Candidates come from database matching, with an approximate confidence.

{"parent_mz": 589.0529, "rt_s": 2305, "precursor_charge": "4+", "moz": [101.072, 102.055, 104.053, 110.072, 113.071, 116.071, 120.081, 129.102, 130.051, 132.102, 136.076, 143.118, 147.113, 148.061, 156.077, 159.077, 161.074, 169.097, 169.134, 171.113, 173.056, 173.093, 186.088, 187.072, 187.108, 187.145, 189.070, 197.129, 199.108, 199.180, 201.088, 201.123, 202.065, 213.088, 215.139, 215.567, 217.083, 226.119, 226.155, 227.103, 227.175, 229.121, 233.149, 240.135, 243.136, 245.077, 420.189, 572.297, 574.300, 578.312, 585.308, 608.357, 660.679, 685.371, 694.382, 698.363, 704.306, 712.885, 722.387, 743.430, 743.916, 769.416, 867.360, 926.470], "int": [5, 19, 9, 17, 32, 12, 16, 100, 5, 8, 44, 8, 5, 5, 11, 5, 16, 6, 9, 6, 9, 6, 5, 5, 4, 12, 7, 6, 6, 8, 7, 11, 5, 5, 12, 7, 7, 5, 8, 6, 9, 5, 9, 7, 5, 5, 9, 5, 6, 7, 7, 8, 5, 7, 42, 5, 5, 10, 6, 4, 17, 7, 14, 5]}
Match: GMGQKDSYVGDEAQSKRGILTL
Confidence: highly likely
Alternative assignments: none found
Chemical formula: C99H165N29O35S
Mass error: +3.5 ppm
Matched intensity: 35%
Bond coverage: 9 of 21
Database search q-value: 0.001
Precursor neutral mass: 2352.182 Da
Interpreted peaks: 101.072 is Q immonium; 102.055 is E immonium; 104.053 is M immonium; 132.102 is y_1; 136.076 is Y immonium; 161.074 is a_2; 189.070 is b_2; 215.139 is y_2-H2O; 233.149 is y_2; 608.357 is y_11 2+; 660.679 is y_18 3+; 685.371 is y_13-H2O 2+; 694.382 is y_13 2+; 704.306 is b_7; 722.387 is y_20 3+; 743.916 is y_14 2+; 867.360 is b_8; 926.470 is y_17 2+

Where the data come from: Sample organism: Siniperca chuatsi. Recorded for this sample: material: fermented fish (Chouguiyu); treatment: spontaneous fermentation; time: 8 days fermentation; extract: peptide extract (0.01 M HCl, ethanol deproteinised). The spectra come from peptides that were not subjected to protease digestion. Mass spectrometer: Q Exactive HF. Fragmentation method: HCD.